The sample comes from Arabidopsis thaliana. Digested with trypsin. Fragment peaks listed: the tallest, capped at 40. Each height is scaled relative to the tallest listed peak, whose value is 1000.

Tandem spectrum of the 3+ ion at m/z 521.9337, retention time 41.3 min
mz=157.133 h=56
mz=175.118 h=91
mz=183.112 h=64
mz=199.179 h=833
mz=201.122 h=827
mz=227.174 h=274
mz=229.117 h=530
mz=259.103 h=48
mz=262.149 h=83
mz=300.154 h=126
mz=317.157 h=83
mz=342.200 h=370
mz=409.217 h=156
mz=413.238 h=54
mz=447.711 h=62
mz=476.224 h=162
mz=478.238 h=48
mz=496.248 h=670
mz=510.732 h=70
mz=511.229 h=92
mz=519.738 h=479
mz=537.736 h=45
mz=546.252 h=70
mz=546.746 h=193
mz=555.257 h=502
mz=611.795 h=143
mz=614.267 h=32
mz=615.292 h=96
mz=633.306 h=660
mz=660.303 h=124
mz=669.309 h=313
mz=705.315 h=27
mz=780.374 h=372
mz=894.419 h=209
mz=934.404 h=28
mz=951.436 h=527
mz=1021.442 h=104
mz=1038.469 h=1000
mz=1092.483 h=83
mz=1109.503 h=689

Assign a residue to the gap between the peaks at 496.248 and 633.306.
A difference of 137.058 is observed; it matches histidine (H), residue mass 137.059.

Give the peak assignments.
* 175.118 = y1+
* 262.149 = y2+
* 409.217 = y3+
* 496.248 = y4+
* 633.306 = y5+
* 317.157 = y5++
* 780.374 = y6+
* 894.419 = y7+
* 447.711 = y7++
* 951.436 = y8+
* 476.224 = y8++
* 1038.469 = y9+
* 519.738 = y9++
* 1109.503 = y10+
* 555.257 = y10++
* 611.795 = y11++
* 669.309 = y12++
* 227.174 = b2+
* 342.200 = b3+
* 478.238 = y4-H2O+
* 615.292 = y5-H2O+
* 934.404 = y8-NH3+
* 1021.442 = y9-NH3+
* 510.732 = y9-H2O++
* 511.229 = y9-NH3++
* 1092.483 = y10-NH3+
* 546.252 = y10-H2O++
* 546.746 = y10-NH3++
* 660.303 = y12-H2O++
* 199.179 = a2+
* 201.122 = internal LD-CO
* 229.117 = internal LD
* 259.103 = internal SGN
* 300.154 = internal DLA
* 413.238 = internal LDLA

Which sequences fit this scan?
LLDLASGNFHSFSR, 99%

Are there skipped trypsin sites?
Zero missed sites.

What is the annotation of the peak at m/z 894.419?
At m/z 894.419: y7+, corresponding to the last 7 residues (NFHSFSR), charge 1+.

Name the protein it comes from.
Alpha,alpha-trehalose-phosphate synthase [UDP-forming] 5 (TPS5, O23617), residues 9 to 22.